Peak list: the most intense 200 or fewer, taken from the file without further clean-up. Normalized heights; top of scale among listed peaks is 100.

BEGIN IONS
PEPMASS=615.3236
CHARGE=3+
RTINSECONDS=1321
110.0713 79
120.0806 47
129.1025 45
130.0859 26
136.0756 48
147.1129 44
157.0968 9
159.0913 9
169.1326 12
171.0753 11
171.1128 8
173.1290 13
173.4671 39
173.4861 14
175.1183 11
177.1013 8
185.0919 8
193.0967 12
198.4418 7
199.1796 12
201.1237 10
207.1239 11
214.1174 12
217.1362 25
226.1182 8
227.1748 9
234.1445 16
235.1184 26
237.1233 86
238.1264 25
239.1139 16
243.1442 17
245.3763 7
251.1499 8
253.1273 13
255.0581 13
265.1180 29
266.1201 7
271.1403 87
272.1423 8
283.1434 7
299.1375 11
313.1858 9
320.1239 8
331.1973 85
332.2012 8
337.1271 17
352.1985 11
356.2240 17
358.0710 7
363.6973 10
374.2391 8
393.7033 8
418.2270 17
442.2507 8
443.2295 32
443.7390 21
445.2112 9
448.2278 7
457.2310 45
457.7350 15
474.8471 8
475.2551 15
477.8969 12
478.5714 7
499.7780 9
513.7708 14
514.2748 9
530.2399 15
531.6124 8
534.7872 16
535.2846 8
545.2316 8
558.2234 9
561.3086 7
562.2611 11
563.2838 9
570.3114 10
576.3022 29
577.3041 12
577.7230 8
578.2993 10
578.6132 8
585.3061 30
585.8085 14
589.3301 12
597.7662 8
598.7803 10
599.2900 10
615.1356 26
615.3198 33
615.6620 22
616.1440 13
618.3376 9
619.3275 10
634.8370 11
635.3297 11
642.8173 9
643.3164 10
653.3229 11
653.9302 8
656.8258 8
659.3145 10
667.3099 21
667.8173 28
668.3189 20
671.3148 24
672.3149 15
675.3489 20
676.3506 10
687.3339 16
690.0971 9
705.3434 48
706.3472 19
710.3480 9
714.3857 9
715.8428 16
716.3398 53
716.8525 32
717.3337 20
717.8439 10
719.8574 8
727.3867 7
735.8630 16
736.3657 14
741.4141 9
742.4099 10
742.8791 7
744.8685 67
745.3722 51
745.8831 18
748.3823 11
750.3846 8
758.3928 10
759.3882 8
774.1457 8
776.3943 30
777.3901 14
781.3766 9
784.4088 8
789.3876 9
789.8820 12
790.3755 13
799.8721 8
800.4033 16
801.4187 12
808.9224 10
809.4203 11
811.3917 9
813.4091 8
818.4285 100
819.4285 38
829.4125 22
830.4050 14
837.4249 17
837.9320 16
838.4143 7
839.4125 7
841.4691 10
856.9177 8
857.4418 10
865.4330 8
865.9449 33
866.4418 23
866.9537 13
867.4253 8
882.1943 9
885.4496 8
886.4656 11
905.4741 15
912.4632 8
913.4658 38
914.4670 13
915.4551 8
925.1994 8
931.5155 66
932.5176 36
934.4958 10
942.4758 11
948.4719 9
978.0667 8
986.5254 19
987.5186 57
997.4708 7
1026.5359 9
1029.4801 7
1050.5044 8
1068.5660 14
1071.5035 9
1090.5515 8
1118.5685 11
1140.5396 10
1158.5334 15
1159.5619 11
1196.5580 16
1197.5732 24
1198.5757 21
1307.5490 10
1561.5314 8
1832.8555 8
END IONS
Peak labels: 110.0713 -> immonium H | 120.0806 -> immonium F | 129.1025 -> y1-H2O | 130.0859 -> y1-NH3 | 147.1129 -> y1 | 157.0968 -> y3-H2O++ | 185.0919 -> int(SP) | 199.1796 -> int(LL-CO) | 227.1748 -> int(LL) | 234.1445 -> y2 | 239.1139 -> int(TH) | 251.1499 -> int(HL) | 313.1858 -> y3-H2O | 320.1239 -> int(GFD) | 331.1973 -> y3 | 332.2012 -> y3 iso1 | 352.1985 -> int(THL) | 356.2240 -> b2 | 418.2270 -> y4 | 448.2278 -> b7-H2O++ | 457.2310 -> b7++ | 457.7350 -> b7++ iso1 | 475.2551 -> y5 | 513.7708 -> b8++ | 514.2748 -> b8++ iso1 | 534.7872 -> y10++ | 535.2846 -> y10++ iso1 | 561.3086 -> b9-H2O++ | 562.2611 -> int(K[+114.0429]GFD) | 570.3114 -> b9++ | 576.3022 -> y6 | 577.3041 -> y6 iso1 | 585.3061 -> y11++ | 585.8085 -> y11++ iso1 | 615.3198 -> precursor+++ | 634.8370 -> b10++ | 642.8173 -> y12++ | 643.3164 -> y12++ iso1 | 675.3489 -> b5 | 676.3506 -> b5 iso1 | 687.3339 -> y7-H2O | 705.3434 -> y7 | 706.3472 -> y7 iso1 | 735.8630 -> y14-H2O++ | 736.3657 -> y14-H2O++ iso1 | 744.8685 -> y14++ | 745.3722 -> y14++ iso1 | 748.3823 -> b13-H2O++ | 758.3928 -> b6-H2O | 776.3943 -> b6 | 800.4033 -> y8-H2O | 818.4285 -> y8 | 819.4285 -> y8 iso1 | 856.9177 -> y15-H2O++ | 857.4418 -> y15-NH3++ | 865.9449 -> y15++ | 866.4418 -> y15++ iso1 | 913.4658 -> b7 | 914.4670 -> b7 iso1 | 931.5155 -> y9 | 932.5176 -> y9 iso1 | 1026.5359 -> b8 | 1068.5660 -> y10
ID: IK[+114.0429]GFDTHLLETGSPSK
Confidence: very high, 99%
Mods: a diglycine remnant of ubiquitin on K2 | Elemental formula: C81H130N22O27 | Precursor mass error: +0.8 ppm | Matched intensity: 44% | Backbone bonds with an ion: 14 of 15 | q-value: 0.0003 | Organism: Mus musculus | Observed mass: 1842.949 Da | Stretches of unproven order: G3-F4

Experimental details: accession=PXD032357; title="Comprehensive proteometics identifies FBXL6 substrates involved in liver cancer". Source species: Mus musculus. Conditions of this sample: material: liver tissue; health: normal tissue. Proteins were cut into peptides with trypsin. Peptides were fragmented with HCD and the spectra were recorded on Orbitrap Fusion.